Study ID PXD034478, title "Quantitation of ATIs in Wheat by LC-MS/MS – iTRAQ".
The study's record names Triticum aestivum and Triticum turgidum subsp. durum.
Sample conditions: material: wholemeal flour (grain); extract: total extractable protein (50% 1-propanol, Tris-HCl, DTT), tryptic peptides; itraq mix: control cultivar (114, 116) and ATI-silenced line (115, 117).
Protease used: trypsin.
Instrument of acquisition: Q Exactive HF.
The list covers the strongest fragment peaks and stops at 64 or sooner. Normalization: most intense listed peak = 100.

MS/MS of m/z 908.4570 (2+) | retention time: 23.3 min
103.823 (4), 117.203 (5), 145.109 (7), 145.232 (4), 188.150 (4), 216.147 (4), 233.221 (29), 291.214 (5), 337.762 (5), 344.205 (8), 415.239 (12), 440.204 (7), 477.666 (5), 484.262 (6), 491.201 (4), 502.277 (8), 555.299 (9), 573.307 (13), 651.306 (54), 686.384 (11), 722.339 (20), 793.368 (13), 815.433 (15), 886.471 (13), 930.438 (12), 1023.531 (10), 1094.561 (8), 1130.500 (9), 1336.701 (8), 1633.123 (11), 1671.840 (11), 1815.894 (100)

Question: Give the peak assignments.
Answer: 291.214 (y1), 440.204 (y2), 651.306 (y4), 722.339 (y5), 793.368 (y6), 930.438 (y7), 1130.500 (y9), 216.147 (b1), 344.205 (b2), 415.239 (b3), 502.277 (b4), 573.307 (b5), 686.384 (b6), 815.433 (b7), 886.471 (b8), 1023.531 (b9), 1094.561 (b10), 484.262 (b4-18), 555.299 (b5-18), 188.150 (a1), 1815.894 (p), 145.109 (cleaved tag)

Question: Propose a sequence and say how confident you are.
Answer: [+144.1021]-AQASALEAHAAPNC[+45.9877]K[+144.1021] (firm)

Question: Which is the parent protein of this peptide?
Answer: Malate dehydrogenase (TRITD_1Av1G097410, A0A9R0Q6T5, Triticum turgidum), residues 113 to 127; it is shared, with other genes numbering 5.

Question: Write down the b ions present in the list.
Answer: b1, b2, b3, b4, b5, b6, b7, b8, b9 and b10.

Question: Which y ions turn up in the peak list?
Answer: y1, y2, y4, y5, y6, y7 and y9.

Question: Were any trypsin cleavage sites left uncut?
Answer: No.